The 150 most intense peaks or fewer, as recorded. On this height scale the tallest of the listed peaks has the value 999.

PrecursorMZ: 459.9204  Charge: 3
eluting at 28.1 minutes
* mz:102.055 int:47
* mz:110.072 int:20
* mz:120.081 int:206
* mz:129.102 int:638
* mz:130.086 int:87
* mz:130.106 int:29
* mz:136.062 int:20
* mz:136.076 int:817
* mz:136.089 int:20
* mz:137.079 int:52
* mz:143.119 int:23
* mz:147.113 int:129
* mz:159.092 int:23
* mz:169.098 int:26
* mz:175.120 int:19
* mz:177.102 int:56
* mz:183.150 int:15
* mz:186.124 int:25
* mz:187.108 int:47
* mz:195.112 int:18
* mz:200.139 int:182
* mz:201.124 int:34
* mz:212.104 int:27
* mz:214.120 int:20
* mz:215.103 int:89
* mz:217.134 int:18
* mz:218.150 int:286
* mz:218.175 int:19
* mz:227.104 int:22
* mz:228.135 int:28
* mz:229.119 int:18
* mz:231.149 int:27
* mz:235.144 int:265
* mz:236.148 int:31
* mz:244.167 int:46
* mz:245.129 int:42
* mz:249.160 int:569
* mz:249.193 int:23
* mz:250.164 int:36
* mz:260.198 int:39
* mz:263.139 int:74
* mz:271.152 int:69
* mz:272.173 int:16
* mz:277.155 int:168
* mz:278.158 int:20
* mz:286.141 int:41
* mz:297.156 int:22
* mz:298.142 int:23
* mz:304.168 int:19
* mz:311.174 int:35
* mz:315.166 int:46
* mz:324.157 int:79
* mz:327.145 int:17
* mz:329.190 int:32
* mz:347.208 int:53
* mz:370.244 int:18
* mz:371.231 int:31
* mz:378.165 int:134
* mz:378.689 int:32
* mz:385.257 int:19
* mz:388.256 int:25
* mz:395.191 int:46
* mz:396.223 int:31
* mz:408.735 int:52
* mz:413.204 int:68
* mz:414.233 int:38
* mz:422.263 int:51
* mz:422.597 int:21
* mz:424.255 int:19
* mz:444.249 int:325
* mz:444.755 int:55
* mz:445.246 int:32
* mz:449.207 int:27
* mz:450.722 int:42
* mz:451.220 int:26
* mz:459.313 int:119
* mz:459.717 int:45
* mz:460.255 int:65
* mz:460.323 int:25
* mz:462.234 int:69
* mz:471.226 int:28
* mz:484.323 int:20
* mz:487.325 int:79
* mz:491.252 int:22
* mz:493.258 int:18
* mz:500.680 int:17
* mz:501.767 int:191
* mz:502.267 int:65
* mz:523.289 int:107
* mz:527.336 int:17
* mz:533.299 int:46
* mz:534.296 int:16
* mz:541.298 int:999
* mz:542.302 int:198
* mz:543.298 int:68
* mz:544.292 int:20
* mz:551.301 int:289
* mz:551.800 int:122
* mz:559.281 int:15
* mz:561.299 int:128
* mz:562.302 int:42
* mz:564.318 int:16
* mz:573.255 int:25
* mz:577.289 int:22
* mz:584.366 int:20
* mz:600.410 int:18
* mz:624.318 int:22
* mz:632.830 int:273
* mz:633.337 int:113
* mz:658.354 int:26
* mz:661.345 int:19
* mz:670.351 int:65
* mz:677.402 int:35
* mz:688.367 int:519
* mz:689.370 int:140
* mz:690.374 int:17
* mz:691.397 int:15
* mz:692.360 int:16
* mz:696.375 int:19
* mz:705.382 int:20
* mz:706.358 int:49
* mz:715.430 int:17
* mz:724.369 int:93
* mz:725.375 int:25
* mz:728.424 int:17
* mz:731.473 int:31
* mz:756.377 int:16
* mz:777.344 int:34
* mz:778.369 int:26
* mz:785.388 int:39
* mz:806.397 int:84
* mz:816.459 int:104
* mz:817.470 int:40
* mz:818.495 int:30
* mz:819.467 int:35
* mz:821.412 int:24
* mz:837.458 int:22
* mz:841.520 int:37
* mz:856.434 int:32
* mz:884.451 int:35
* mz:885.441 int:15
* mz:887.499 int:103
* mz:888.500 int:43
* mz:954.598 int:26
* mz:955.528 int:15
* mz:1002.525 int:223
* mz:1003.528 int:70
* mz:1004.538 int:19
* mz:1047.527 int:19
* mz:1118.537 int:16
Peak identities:
  102.055 immonium E
  120.081 immonium F
  129.102 y1-H2O+
  130.086 y1-NH3+
  130.106 y1-H2O+ iso1
  136.076 immonium Y
  137.079 immonium Y iso1
  147.113 y1+
  187.108 int. VD-CO
  195.112 int. PP
  200.139 y2-H2O+
  201.124 y2-NH3+
  215.103 int. VD
  217.134 int. FP-CO
  218.150 y2+
  227.104 int. PE
  235.144 int. YV-CO
  236.148 int. YV-CO iso1
  245.129 int. FP
  249.160 a2+
  250.164 a2+ iso1
  263.139 int. YV
  271.152 y5++
  277.155 b2+
  278.158 b2+ iso1
  286.141 int. VDA
  298.142 int. PEA
  315.166 int. DAK
  324.157 int. PPE
  347.208 int. AKF
  378.165 int. YVD
  395.191 int. PPEA
  408.735 y7++
  414.233 int. VDAK
  444.249 y4+
  449.207 int. YVDA
  462.234 int. DAKF
  471.226 int. FPPE
  491.252 b4+
  493.258 y9-NH3++
  501.767 y9++
  502.267 y9++ iso1
  523.289 y5-H2O+
  541.298 y5+
  542.302 y5+ iso1
  551.301 y10++
  551.800 y10++ iso1
  624.318 y11-NH3++
  632.830 y11++
  633.337 y11++ iso1
  670.351 y6-H2O+
  688.367 y6+
  689.370 y6+ iso1
  690.374 y6+ iso2
  816.459 y7+
  817.470 y7+ iso1
  837.458 b7+
  887.499 y8+
  888.500 y8+ iso1
  1002.525 y9+
  1003.528 y9+ iso1
  1004.538 y9+ iso2
Proposed sequence: LYVDAKFPPEAK (prob. 99%)
Modified residues: none | Elemental formula: C66H100N14O18 | Error: +3.9 ppm | Intensity explained: 76% | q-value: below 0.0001 | Source protein: Endothelin-converting enzyme 1 (Celly_1578, F0RA58) | Neutral mass: 1376.739 Da

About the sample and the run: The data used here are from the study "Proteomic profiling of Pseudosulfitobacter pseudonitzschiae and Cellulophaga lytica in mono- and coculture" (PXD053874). Species in the dataset: Cellulophaga lytica and Pseudosulfitobacter pseudonitzschiae. Digestion protease: trypsin. Instrument = Orbitrap Exploris 480; fragmentation = HCD.